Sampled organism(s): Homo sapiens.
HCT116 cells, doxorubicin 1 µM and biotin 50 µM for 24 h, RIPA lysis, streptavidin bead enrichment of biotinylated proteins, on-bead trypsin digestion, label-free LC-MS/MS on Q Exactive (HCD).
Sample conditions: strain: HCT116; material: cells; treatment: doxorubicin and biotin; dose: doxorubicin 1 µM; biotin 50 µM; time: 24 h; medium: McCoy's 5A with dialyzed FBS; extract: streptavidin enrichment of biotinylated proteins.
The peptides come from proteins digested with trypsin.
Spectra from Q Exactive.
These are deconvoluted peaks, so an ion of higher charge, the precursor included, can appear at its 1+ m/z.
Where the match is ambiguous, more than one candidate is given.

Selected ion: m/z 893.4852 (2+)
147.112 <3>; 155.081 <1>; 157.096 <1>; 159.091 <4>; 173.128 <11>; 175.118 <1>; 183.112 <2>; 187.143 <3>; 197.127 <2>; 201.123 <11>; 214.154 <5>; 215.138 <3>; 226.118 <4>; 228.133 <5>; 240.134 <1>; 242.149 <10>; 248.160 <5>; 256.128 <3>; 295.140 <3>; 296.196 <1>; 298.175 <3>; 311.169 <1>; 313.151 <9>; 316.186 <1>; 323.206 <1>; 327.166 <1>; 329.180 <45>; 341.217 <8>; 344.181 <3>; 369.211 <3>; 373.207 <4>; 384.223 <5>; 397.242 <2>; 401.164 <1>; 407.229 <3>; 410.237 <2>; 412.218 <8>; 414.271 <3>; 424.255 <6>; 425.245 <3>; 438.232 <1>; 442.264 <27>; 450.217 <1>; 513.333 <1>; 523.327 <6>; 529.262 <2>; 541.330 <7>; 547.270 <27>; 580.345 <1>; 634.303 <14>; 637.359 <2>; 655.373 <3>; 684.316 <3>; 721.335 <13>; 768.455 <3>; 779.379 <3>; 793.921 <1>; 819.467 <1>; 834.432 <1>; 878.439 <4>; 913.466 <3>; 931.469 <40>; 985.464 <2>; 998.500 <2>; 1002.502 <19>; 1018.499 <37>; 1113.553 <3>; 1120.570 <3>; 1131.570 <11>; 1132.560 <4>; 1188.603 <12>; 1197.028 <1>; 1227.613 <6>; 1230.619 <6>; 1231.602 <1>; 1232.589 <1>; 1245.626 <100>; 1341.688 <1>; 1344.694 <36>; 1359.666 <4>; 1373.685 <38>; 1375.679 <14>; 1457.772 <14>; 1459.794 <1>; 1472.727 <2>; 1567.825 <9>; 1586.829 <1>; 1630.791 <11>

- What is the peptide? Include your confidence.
  TVQLVGGLSPLSSPSDTK [near certain, 99%]

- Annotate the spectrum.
  147.11: y1+
157.10: int. VG
173.13: a2+
183.11: b2-H2O+
201.12: b2+
214.15: int. QL-CO
228.13: int. VQ
242.15: int. QL
248.16: y2+
298.18: int. LSP
311.17: b3-H2O+
329.18: b3+
341.22: int. VQL
401.16: int. PSDT
414.27: a4+
424.26: b4-H2O+
442.26: b4+
450.22: y4+
523.33: b5-H2O+
529.26: y5-H2O+
541.33: b5+
547.27: y5+
580.35: b6-H2O+
634.30: y6+
637.36: b7-H2O+
655.37: b7+
721.34: y7+
768.46: b8+
913.47: y9-H2O+
931.47: y9+
1018.50: y10+
1188.60: y12+
1227.61: y13-H2O+
1245.63: y13+
1344.69: y14+
1457.77: y15+
1567.83: y16-H2O+

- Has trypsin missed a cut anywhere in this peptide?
  No missed sites.

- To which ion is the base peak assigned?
  The signal at m/z 1245.626 corresponds to y13+, namely the last 13 residues (GGLSPLSSPSDTK), charge 1+.